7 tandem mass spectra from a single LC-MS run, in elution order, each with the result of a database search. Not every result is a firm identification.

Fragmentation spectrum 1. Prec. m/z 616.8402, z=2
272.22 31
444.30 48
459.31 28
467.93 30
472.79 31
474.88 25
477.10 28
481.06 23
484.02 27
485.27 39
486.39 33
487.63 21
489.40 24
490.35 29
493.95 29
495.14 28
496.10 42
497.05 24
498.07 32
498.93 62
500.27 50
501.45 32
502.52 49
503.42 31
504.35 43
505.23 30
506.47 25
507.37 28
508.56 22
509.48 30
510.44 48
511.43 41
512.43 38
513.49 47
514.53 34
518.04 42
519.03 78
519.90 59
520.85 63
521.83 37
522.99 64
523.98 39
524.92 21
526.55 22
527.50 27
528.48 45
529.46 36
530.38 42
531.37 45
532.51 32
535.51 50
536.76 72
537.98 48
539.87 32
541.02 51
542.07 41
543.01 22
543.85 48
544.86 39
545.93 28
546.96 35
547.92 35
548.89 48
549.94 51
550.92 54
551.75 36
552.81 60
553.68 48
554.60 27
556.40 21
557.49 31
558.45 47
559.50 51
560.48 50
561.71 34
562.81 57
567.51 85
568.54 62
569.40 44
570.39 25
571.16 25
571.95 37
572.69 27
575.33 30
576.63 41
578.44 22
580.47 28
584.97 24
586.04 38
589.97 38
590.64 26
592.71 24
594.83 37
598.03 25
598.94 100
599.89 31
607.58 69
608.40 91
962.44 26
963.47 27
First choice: LQ(deam)GSHHKPLSK
Est. probability: 0.25
Alternative assignments: RGGRTM(ox)AITPR with an M+1 precursor (prob. 0.05)
Neutral mass: 1231.666 Da
Fragment matches for the leading candidate: 444.30 y4, 272.22 a3

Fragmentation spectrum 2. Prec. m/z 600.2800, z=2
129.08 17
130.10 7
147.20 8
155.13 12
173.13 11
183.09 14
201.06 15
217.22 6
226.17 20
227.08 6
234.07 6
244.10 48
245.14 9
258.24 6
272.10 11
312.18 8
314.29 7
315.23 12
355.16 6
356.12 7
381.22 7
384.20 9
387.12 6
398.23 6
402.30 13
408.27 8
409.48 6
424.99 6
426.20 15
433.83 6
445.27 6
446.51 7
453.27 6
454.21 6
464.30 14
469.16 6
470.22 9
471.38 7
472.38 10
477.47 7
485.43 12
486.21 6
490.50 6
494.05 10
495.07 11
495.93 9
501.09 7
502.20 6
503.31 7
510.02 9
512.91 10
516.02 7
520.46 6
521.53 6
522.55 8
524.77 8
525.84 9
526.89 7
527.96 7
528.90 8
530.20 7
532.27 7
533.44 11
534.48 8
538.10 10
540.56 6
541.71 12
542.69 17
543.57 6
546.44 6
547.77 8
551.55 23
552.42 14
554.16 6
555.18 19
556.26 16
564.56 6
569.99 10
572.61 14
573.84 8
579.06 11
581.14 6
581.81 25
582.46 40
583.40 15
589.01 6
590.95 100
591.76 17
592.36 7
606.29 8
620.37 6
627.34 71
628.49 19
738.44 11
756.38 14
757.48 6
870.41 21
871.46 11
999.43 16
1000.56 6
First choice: Q(deam)AENEPQSAPK
Est. probability: 0.99
Calculated mass: 1198.5466 Da | Precursor error: -1.0 ppm | Protein match: Secretogranin-2 (SCG2, P13521) | Neutral mass: 1198.545 Da
Fragment matches: 147.20 y1, 244.10 y2, 315.23 y3, 402.30 y4, 530.20 y5, 627.34 y6, 756.38 y7, 870.41 y8, 999.43 y9, 201.06 b2, 129.08 y1-H2O, 226.17 y2-H2O, 384.20 y4-H2O, 183.09 b2-H2O, 312.18 b3-H2O, 426.20 b4-H2O, 555.18 b5-H2O, 173.13 a2, 590.95 p-H2O++, 628.49 y6 isotope, 757.48 y7 isotope, 871.46 y8 isotope, 1000.56 y9 isotope

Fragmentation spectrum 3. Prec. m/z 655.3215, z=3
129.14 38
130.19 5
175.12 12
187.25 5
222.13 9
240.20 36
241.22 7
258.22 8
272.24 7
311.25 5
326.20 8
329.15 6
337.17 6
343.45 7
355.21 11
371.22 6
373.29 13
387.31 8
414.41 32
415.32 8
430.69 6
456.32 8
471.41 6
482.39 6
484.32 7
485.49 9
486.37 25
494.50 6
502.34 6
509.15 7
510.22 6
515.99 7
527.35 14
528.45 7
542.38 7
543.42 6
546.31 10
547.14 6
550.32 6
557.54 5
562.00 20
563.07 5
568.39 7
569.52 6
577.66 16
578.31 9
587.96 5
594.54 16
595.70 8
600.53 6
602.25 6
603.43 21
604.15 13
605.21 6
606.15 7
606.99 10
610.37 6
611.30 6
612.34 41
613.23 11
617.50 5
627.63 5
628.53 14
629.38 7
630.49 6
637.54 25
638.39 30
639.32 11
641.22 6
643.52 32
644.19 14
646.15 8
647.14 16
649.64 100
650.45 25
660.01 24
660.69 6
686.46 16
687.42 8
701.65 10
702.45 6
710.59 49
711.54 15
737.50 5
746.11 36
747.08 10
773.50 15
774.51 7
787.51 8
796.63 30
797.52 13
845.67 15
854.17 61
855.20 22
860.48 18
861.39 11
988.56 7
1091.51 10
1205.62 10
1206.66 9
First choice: EKDTATLNCQSSGSKPAAR
Est. probability: 0.99
Calculated mass: 1962.9429 Da | Precursor error: -0.1 ppm | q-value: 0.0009 | Protein match: Cell adhesion molecule 3 (CADM3, Q8N126) | Neutral mass: 1962.943 Da
Fragment matches: 175.12 y1, 414.41 y4, 542.38 y5, 686.46 y7, 773.50 y8, 387.31 y8++, 860.48 y9, 430.69 y9++, 988.56 y10, 1091.51 y11, 546.31 y11++, 1205.62 y12, 603.43 y12++, 710.59 y14++, 746.11 y15++, 796.63 y16++, 854.17 y17++, 258.22 b2, 373.29 b3, 594.54 y12-H2O++, 240.20 b2-H2O, 355.21 b3-H2O, 456.32 b4-H2O, 527.35 b5-H2O, 612.34 y18+++ or y6-NH3, 649.64 p-H2O+++, 415.32 y4 isotope, 687.42 y7 isotope, 774.51 y8 isotope, 861.39 y9 isotope, 1206.66 y12 isotope

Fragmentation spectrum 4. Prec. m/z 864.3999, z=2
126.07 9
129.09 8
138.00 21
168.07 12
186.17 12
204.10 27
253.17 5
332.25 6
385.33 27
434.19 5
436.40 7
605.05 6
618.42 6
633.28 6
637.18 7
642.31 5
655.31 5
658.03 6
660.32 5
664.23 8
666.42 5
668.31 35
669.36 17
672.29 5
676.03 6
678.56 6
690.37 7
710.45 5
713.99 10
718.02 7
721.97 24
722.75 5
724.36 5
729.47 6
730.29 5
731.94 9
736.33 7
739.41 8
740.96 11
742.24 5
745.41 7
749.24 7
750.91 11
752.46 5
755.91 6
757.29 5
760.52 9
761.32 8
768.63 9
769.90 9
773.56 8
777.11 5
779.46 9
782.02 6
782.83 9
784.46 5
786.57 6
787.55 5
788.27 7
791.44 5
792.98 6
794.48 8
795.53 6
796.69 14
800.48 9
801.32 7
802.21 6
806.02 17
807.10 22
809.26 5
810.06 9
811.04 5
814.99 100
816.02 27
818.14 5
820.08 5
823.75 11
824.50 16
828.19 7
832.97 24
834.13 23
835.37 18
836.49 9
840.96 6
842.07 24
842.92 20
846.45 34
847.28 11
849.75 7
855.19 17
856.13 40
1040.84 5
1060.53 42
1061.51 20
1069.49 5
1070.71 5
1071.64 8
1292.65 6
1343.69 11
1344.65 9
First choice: LRDPADASEAHESSSR
Est. probability: 0.98
Calculated mass: 1726.7871 Da | Precursor error: -1.0 ppm | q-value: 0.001 | Protein match: Secretogranin-1 (CHGB, P05060) | Neutral mass: 1726.785 Da
Fragment matches: 436.40 y4, 773.56 y7, 1060.53 y10, 1343.69 y13, 385.33 b3, 668.31 b6, 739.41 b7, 1292.65 b12, 332.25 y3-NH3, 253.17 b2-NH3, 669.36 b6 isotope, 1061.51 y10 isotope, 1344.65 y13 isotope

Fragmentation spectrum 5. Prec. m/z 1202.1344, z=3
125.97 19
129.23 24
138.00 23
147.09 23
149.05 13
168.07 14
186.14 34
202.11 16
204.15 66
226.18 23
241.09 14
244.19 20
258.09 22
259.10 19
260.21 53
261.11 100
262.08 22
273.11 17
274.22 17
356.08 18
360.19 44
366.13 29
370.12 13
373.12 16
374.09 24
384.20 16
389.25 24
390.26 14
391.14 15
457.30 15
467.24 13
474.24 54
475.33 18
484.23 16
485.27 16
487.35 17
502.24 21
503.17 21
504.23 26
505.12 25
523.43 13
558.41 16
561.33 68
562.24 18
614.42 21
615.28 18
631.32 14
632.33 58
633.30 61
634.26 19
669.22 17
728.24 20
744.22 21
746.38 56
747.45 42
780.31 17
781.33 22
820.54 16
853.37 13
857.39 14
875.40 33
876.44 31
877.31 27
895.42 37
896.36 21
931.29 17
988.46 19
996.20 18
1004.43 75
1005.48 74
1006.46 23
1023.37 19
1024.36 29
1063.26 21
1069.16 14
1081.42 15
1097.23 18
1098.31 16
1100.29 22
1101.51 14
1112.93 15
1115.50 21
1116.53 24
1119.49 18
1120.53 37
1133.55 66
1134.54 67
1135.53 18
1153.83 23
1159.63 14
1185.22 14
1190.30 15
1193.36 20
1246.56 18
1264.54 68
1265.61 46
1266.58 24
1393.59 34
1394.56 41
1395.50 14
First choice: MQEDEFDQGNQEQEDN(deam)SNAEMEEENASNVNK with an M+1 precursor
Est. probability: 0.35
Alternative assignments: MQEDEFDQGNQEQEDNSN(deam)AEMEEENASNVNK with an M+1 precursor (prob. 0.25)
Neutral mass: 3603.381 Da (M+1 peak)
Fragment matches for the leading candidate: 147.09 y1, 261.11 y2, 360.19 y3, 474.24 y4, 561.33 y5, 632.33 y6, 746.38 y7, 875.40 y8, 1004.43 y9, 1133.55 y10, 1264.54 y11, 1393.59 y12, 260.21 b2, 389.25 b3, 504.23 b4, 633.30 b5, 780.31 b6, 895.42 b7, 1023.37 b8, 857.39 y8-H2O, 1115.50 y10-H2O, 1246.56 y11-H2O, 475.33 y4 isotope, 562.24 y5 isotope, 634.26 b5 isotope, 896.36 b7 isotope, 1265.61 y11 isotope

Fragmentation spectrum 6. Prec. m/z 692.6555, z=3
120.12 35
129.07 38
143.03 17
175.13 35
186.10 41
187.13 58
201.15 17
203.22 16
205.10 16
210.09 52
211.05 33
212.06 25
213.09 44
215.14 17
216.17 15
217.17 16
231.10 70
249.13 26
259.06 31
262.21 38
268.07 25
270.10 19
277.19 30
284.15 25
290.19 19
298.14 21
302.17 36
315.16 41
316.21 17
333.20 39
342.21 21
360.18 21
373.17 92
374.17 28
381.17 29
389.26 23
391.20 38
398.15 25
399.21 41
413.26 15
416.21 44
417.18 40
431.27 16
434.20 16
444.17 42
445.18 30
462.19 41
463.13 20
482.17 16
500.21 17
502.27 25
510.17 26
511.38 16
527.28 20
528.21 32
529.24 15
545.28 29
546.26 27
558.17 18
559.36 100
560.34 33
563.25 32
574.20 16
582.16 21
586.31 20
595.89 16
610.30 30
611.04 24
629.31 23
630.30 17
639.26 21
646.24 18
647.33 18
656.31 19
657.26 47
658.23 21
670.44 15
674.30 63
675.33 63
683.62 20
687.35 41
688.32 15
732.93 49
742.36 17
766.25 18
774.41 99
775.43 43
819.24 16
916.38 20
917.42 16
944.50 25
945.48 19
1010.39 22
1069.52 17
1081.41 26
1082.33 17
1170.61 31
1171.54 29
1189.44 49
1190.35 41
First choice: YPGPQ(deam)AEGDSEGLSQGLVDR
Est. probability: 0.40
Alternative assignments: YPGPQAEGDSEGLSQ(deam)GLVDR (prob. 0.05)
Neutral mass: 2074.945 Da
Fragment matches for the leading candidate: 175.13 y1, 290.19 y2, 389.26 y3, 502.27 y4, 559.36 y5, 687.35 y6, 774.41 y7, 944.50 y9, 916.38 b9, 1189.44 b12, 527.28 b5-NH3, 560.34 y5 isotope, 688.32 y6 isotope, 775.43 y7 isotope, 945.48 y9 isotope, 1190.35 b12 isotope

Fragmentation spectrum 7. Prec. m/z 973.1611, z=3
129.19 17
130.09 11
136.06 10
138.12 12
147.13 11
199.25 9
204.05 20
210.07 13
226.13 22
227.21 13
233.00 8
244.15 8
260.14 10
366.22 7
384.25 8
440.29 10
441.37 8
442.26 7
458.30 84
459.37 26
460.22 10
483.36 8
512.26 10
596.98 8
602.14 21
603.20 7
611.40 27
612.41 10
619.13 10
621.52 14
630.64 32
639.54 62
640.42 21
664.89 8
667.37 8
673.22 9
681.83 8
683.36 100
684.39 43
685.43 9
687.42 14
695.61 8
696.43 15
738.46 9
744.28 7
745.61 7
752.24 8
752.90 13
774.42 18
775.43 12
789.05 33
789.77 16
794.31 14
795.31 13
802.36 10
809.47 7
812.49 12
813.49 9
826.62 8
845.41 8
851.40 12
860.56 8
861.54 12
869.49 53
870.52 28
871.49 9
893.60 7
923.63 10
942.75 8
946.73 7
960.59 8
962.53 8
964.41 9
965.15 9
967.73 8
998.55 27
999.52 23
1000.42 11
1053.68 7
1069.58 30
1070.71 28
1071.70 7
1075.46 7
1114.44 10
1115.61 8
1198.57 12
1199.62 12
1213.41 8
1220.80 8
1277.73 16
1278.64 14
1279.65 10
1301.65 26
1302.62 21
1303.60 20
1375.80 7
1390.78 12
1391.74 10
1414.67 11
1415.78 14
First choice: KPQSAVYSTGSNGILLCEAEGEPQPTIK
Est. probability: 0.99
Calculated mass: 2916.4539 Da | Precursor error: +2.6 ppm | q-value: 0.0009 | Protein match: Neural cell adhesion molecule L1-like protein (CHL1, O00533) | Neutral mass: 2916.461 Da
Fragment matches: 147.13 y1, 260.14 y2, 458.30 y4, 683.36 y6, 812.49 y7, 869.49 y8, 998.55 y9, 1069.58 y10, 1198.57 y11, 1301.65 y12, 1414.67 y13, 226.13 b2, 512.26 b5, 611.40 b6, 774.42 b7, 861.54 b8, 962.53 b9, 1277.73 b13, 639.54 b13++, 1390.78 b14, 860.56 b17++, 960.59 b19++, 1053.68 b21++, 440.29 y4-H2O, 136.06 imm(Y), 459.37 y4 isotope, 612.41 b6 isotope, 684.39 y6 isotope, 775.43 b7 isotope, 870.52 y8 isotope, 1278.64 b13 isotope, 1302.62 y12 isotope, 1391.74 b14 isotope

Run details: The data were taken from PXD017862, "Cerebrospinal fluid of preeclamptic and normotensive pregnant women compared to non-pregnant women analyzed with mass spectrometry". Species of origin: Homo sapiens. Sample details: material: cerebrospinal fluid. Enzymatic digestion was performed using trypsin. Mass spectrometer: Orbitrap Fusion Lumos. Fragmentation method: HCD. Fragment masses are of low resolution, good to about 0.5 m/z.